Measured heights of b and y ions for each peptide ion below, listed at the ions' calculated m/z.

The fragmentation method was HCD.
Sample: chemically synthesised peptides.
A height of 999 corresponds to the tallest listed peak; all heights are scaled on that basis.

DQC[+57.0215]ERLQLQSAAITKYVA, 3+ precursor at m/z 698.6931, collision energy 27
189.123: 410 = y2+
244.093: 430 = b2+
404.123: 110 = b3+
465.709: 340 = b7++
480.282: 100 = y4+
522.251: 480 = b8++
581.329: 370 = y5+
586.280: 350 = b9++
629.796: 350 = b10++
665.314: 200 = b11++
694.413: 310 = y6+
700.833: 370 = b12++
757.375: 120 = b13++
765.451: 420 = y7+
802.351: 160 = b6+
807.899: 250 = b14++
836.488: 230 = y8+
871.946: 100 = b15++
923.520: 390 = y9+
925.993: 360 = y16++
930.410: 390 = b7+
953.478: 999 = b16++
1043.494: 390 = b8+
1051.578: 120 = y10+
1171.552: 130 = b9+

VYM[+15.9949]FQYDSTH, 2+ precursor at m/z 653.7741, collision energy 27
156.077: 280 = y1+
257.124: 80 = y2+
263.139: 330 = b2+
344.156: 170 = y3+
410.174: 410 = b3+
459.183: 230 = y4+
522.708: 270 = y8++
557.243: 40 = b4+
604.240: 360 = y9++
622.247: 579 = y5+
685.301: 40 = b5+
750.305: 270 = y6+
848.365: 20 = b6+
897.374: 999 = y7+
963.392: 30 = b7+
1044.409: 589 = y8+
1207.472: 90 = y9+

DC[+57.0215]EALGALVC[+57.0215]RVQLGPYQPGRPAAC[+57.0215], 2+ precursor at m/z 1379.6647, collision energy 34
179.048: 280 = y1+
250.086: 360 = y2+
276.065: 729 = b2+
321.123: 70 = y3+
405.107: 999 = b3+
418.175: 919 = y4+
476.145: 899 = b4+
574.277: 130 = y5+
589.229: 140 = b5+
631.298: 70 = y6+
646.250: 170 = b6+
717.287: 390 = b7+
728.351: 739 = y7+
830.371: 140 = b8+
835.433: 90 = y15++
856.409: 110 = y8+
1116.526: 170 = y10+
1171.081: 110 = b21++
1173.547: 260 = y11+
1242.136: 80 = y23++
1286.631: 80 = y12+

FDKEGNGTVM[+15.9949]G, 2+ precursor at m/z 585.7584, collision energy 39
223.075: 999 = y2+
263.103: 110 = b2+
322.143: 110 = y3+
391.198: 60 = b3+
520.240: 150 = b4+
577.262: 50 = b5+
691.305: 50 = b6+
748.326: 50 = b7+
849.374: 80 = b8+
908.414: 20 = y9+
948.442: 40 = b9+

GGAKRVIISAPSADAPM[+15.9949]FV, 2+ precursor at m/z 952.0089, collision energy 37
265.155: 120 = y2+
412.190: 130 = y3+
470.283: 100 = b5+
477.298: 30 = b10++
509.243: 450 = y4+
525.825: 10 = b11++
569.352: 60 = b6+
580.280: 30 = y5+
662.373: 90 = b14++
682.436: 90 = b7+
697.891: 30 = b15++
746.418: 10 = b16++
795.520: 100 = b8+
882.552: 60 = b9+
950.429: 10 = y9+
953.589: 240 = b10+
1050.642: 30 = b11+
1137.674: 30 = b12+
1208.711: 40 = b13+
1323.738: 999 = b14+
1394.775: 170 = b15+

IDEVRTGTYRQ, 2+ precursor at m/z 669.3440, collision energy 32
147.076: 67 = y1+
229.118: 133 = b2+
358.161: 133 = b3+
490.767: 533 = y8++
555.289: 999 = y9++
596.309: 266 = b10++
613.330: 67 = b5+
624.310: 67 = y5+
725.358: 200 = y6+

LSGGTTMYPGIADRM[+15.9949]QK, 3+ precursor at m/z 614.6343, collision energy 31
138.089: 30 = y2++
147.113: 300 = y1+
201.123: 360 = b2+
258.145: 60 = b3+
289.658: 20 = y4++
315.166: 40 = b4+
416.214: 40 = b5+
467.742: 60 = y8++
516.269: 759 = y9++
578.308: 170 = y4+
597.800: 410 = y10++
663.321: 220 = y11++
693.335: 80 = y5+
713.844: 260 = y12++
764.372: 270 = y6+
792.879: 80 = y14++
821.390: 500 = y15++
864.906: 410 = y16++
934.477: 100 = y8+
1031.530: 999 = y9+
1194.594: 190 = y10+

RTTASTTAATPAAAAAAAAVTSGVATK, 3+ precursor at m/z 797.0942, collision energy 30
147.113: 175 = y1+
248.160: 140 = y2+
319.198: 210 = y3+
359.204: 35 = b3+
395.706: 35 = b8++
418.266: 88 = y4+
431.225: 140 = b9++
475.287: 210 = y5+
481.749: 386 = b10++
530.275: 88 = b11++
562.320: 263 = y6+
565.794: 298 = b12++
601.312: 614 = b13++
636.831: 666 = b14++
663.367: 596 = y7+
672.349: 666 = b15++
707.868: 456 = b16++
714.396: 35 = y17++
719.368: 88 = b7+
743.386: 298 = b17++
762.436: 491 = y8+
778.905: 193 = b18++
790.405: 140 = b8+
800.439: 88 = y19++
814.424: 53 = b19++
833.473: 719 = y9+
861.442: 386 = b9+
904.510: 701 = y10+
962.490: 999 = b10+
975.547: 579 = y11+
1046.584: 368 = y12+
1117.621: 210 = y13+
1130.580: 123 = b12+
1188.658: 123 = y14+
1201.617: 88 = b13+
1259.695: 53 = y15+
1272.654: 53 = b14+
1427.785: 105 = y17+

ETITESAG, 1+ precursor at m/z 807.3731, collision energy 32
231.098: 999 = b2+
234.108: 210 = y3+
344.182: 210 = b3+
445.229: 320 = b4+
464.199: 60 = y5+
574.272: 60 = b5+

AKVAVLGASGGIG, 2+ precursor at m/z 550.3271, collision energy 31
189.123: 230 = y2+
200.139: 130 = b2+
246.145: 40 = y3+
299.208: 70 = b3+
303.166: 40 = y4+
355.732: 10 = b8++
370.245: 100 = b4+
390.198: 50 = y5+
427.758: 30 = b10++
456.269: 50 = b11++
461.235: 30 = y6+
469.313: 180 = b5+
518.257: 80 = y7+
582.397: 190 = b6+
631.341: 110 = y8+
639.419: 70 = b7+
710.456: 140 = b8+
730.409: 10 = y9+
797.488: 70 = b9+
854.509: 70 = b10+
911.531: 999 = b11+